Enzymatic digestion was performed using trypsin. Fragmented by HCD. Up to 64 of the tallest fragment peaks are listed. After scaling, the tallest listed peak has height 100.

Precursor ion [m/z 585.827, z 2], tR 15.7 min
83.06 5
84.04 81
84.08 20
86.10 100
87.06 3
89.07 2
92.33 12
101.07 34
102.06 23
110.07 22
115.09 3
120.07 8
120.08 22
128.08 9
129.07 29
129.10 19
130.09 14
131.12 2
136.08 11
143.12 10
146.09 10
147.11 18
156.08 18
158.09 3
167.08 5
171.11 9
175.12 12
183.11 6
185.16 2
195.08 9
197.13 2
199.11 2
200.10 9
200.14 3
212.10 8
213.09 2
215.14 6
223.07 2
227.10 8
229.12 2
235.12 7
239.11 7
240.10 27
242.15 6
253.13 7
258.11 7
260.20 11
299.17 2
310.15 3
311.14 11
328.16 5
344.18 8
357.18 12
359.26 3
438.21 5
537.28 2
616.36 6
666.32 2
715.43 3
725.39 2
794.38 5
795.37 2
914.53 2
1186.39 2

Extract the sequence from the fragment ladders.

The precursor is at m/z 585.827, its charge is 2+, and its neutral mass is 1169.639 Da.

y series, C-terminal residue first, counted from water plus a proton (19.018):
y1 147.11: +128.09 = K
y2 260.20: +113.09 = L/I
y3 359.26: +99.06 = V
y5 616.36: +257.10 = tentatively A + W, or E + Q, order unknown
y6 715.43: +99.07 = V
y8 914.53: +199.10 = tentatively A + Q, order unknown
Last y ion to whole peptide (MH+): 256.12 = a mass that would fit Q + Q

Result: [256.12][199.10]V[257.10]VLK, incomplete where a mass is shown. I and L are not distinguished.

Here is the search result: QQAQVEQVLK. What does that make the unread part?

QQ accounts for the 256.12 gap (calc. 256.117).
AQ accounts for the 199.10 gap (calc. 199.096).
EQ accounts for the 257.10 gap (calc. 257.101).
Peptide mass: 1169.640 Da (calculated).

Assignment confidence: 0.99
Peak labels:
y1 147.11
y2 260.20
y3 359.26
y5 616.36
y6 715.43
y8 914.53
b3 328.16
y1-H2O 129.10
y1-NH3 130.09
b2-H2O 239.11
b2-NH3 240.10
b3-H2O 310.15
b3-NH3 311.14
b4-H2O 438.21
b5-H2O 537.28
b6-H2O 666.32
b7-H2O 794.38
b7-NH3 795.37
a1 101.07
internal AQV 299.17
internal QVE 357.18
imm(E-H2O) 84.04
imm(K-NH3) 84.08
imm(L/I) 86.10
imm(E) 102.06